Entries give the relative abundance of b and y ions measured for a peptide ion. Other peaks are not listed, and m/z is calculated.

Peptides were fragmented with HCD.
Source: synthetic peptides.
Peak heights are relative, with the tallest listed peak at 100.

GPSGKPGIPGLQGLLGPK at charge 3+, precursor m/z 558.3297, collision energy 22
147.1128 <1>[y1]  155.0815 <4>[b2]  242.1135 <2>[b3]  244.1656 <1>[y2]  299.1350 <1>[b4]  301.1870 <3>[y3]
347.6978 <6>[b8^2]  356.7213 <4>[y7^2]  396.2242 <6>[b9^2]  413.2633 <2>[y8^2]  414.2711 <1>[y4]  424.7349 <3>[b10^2]
427.2299 <2>[b5]  481.2769 <11>[b11^2]  490.3004 <100>[y10^2]  527.3552 <1>[y5]  545.3062 <8>[b12^2]  573.8170 <1>[b13^2]
581.3042 <1>[b7]  584.3766 <13>[y6]  623.8795 <2>[y13^2]  686.9010 <1>[b15^2]  694.3882 <40>[b8]  712.4352 <12>[y7]
716.4377 <3>[y15^2]  759.9537 <11>[y16^2]  825.5193 <1>[y8]  848.4625 <3>[b10]  882.5407 <4>[y9]  961.5466 <1>[b11]
979.5935 <6>[y10]

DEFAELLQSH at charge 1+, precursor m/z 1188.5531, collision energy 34
156.0768 <83>[y1]  243.1088 <79>[y2]  245.0768 <69>[b2]  371.1674 <33>[y3]  392.1452 <100>[b3]  463.1823 <76>[b4]
484.2514 <40>[y4]  592.2249 <90>[b5]  597.3355 <20>[y5]  705.3090 <41>[b6]  726.3781 <5>[y6]  797.4152 <3>[y7]
818.3931 <10>[b7]  944.4836 <2>[y8]  946.4517 <1>[b8]  1033.4836 <1>[b9]  1073.5262 <1>[y9]

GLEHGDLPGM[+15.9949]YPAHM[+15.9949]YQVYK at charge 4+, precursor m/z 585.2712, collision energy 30
147.1128 <21>[y1]  171.1128 <11>[b2]  219.1108 <3>[b4^2]  300.1554 <6>[b3]  305.1350 <6>[b6^2]  310.1761 <22>[y2]
361.6770 <3>[b7^2]  409.2445 <6>[y3]  410.2034 <5>[b8^2]  437.2143 <8>[b4]  438.7141 <5>[b9^2]  492.7340 <13>[y7^2]
512.2318 <6>[b10^2]  528.2526 <6>[y8^2]  539.5794 <94>[y13^3]  576.7789 <54>[y9^2]  577.2740 <38>[y14^3]  609.2627 <73>[b6]
658.3106 <27>[y10^2]  722.3468 <100>[b7]  731.8283 <15>[y11^2]  760.3391 <45>[y12^2]  808.8654 <45>[y13^2]  847.4019 <7>[y6]
876.4210 <17>[b9]  984.4608 <4>[y7]  1023.4564 <6>[b10]  1152.5507 <10>[y9]

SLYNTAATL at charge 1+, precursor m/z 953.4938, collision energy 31
201.1234 <100>[b2]  233.1496 <44>[y2]  364.1867 <63>[b3]  478.2296 <40>[b4]  579.2773 <72>[b5]  650.3144 <42>[b6]
721.3515 <34>[b7]

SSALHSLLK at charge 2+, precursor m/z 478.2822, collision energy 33
147.1128 <82>[y1]  175.0713 <38>[b2]  246.1084 <28>[b3]  260.1969 <27>[y2]  299.1896 <29>[y5^2]  355.7316 <21>[y6^2]
359.1925 <3>[b4]  373.2809 <15>[y3]  391.2502 <32>[y7^2]  434.7662 <47>[y8^2]  460.3130 <58>[y4]  496.2514 <22>[b5]
583.2834 <29>[b6]  597.3719 <100>[y5]  696.3675 <30>[b7]  710.4559 <48>[y6]  781.4930 <57>[y7]  809.4516 <15>[b8]
868.5251 <11>[y8]

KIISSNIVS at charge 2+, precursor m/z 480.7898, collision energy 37
106.0499 <32>[y1]  205.1183 <23>[y2]  242.1863 <6>[b2]  355.2704 <14>[b3]  529.3344 <11>[b5]  643.3774 <100>[b6]
756.4614 <62>[b7]

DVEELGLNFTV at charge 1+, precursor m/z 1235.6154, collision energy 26
473.1878 <46>[b4]  586.2719 <28>[b5]  643.2933 <86>[b6]  756.3774 <65>[b7]  763.4349 <15>[y7]  870.4203 <21>[b8]
1017.4888 <100>[b9]  1118.5364 <17>[b10]

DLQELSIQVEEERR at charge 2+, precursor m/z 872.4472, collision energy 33
175.1190 <25>[y1]  229.1183 <9>[b2]  331.2201 <20>[y2]  357.1768 <16>[b3]  460.2627 <8>[y3]  473.2411 <1>[y7^2]
486.2195 <24>[b4]  529.7831 <3>[y8^2]  573.2991 <8>[y9^2]  589.3052 <9>[y4]  599.3035 <7>[b5]  629.8411 <24>[y10^2]
686.3356 <6>[b6]  694.3624 <6>[y11^2]  718.3478 <4>[y5]  758.3917 <12>[y12^2]  799.4196 <2>[b7]  814.9338 <100>[y13^2]
817.4163 <5>[y6]  927.4782 <3>[b8]  945.4749 <6>[y7]  1026.5466 <2>[b9]  1058.5588 <3>[y8]  1145.5909 <11>[y9]
1155.5892 <1>[b10]  1258.6750 <4>[y10]  1387.7175 <2>[y11]  1413.6744 <1>[b12]  1515.7761 <1>[y12]  1569.7755 <5>[b13]

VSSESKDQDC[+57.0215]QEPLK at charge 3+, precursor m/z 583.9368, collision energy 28
147.1128 <4>[y1]  187.1077 <26>[b2]  260.1969 <1>[y2]  357.2496 <10>[y3]  387.6944 <1>[y6^2]  403.1823 <1>[b4]
445.2078 <1>[y7^2]  486.2922 <3>[y4]  488.7145 <1>[b9^2]  509.2371 <1>[y8^2]  566.7506 <1>[y9^2]  614.3508 <2>[y5]
630.7981 <4>[y10^2]  674.3141 <22>[y11^2]  697.2805 <1>[b12^2]  733.3363 <1>[b7]  738.8354 <11>[y12^2]  774.3815 <9>[y6]
782.3514 <100>[y13^2]  825.8674 <98>[y14^2]  861.3948 <1>[b8]  889.4084 <3>[y7]  1017.4670 <2>[y8]  1132.4939 <4>[y9]
1260.5889 <1>[y10]  1347.6208 <1>[y11]

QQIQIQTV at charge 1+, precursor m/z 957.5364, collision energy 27
118.0863 <3>[y1]  257.1244 <44>[b2]  347.1925 <17>[y3]  370.2085 <100>[b3]  460.2766 <7>[y4]  498.2671 <78>[b4]
588.3351 <16>[y5]  611.3511 <61>[b5]  701.4192 <7>[y6]  739.4097 <16>[b6]  840.4574 <17>[b7]